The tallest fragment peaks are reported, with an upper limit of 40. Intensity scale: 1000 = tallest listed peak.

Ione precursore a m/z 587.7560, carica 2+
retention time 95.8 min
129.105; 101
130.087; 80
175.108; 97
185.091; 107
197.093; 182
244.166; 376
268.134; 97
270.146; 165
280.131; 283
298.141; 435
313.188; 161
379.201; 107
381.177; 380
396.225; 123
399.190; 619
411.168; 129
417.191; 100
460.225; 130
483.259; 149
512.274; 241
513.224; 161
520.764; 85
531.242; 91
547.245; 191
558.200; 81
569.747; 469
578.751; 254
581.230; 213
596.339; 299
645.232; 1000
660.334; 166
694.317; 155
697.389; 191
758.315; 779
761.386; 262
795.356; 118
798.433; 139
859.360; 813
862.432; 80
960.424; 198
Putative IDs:
1) [+42.0106]-ATTTLSM[+15.9949]S[+79.9663]PK: almost certain
Formula: C45H80N11O21PS; Matched intensity: 69%; Measured neutral mass: 1173.497 Da; Residues whose order the peaks leave open: P9-K10
Fragment assignments:
mz,ion
130.087,y1-NH3
197.093,b2-H2O
244.166,y2
298.141,b3-H2O
313.188,y3-H3PO4
399.190,b4-H2O
411.168,y3
417.191,b4
460.225,y4-H3PO4
512.274,b5-H2O
531.242,y9^2
547.245,y5-H3PO4
558.200,y4
578.751,precursor-H2O^2
581.230,y5-CH4SO
645.232,y5
660.334,y6-H3PO4
694.317,y6-CH4SO
758.315,y6
761.386,y7-H3PO4
859.360,y7
862.432,y8-H3PO4
960.424,y8

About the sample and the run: Sample details: organism: Physcomitrella patens. Digested with trypsin. Analysis was carried out on TripleTOF 5600.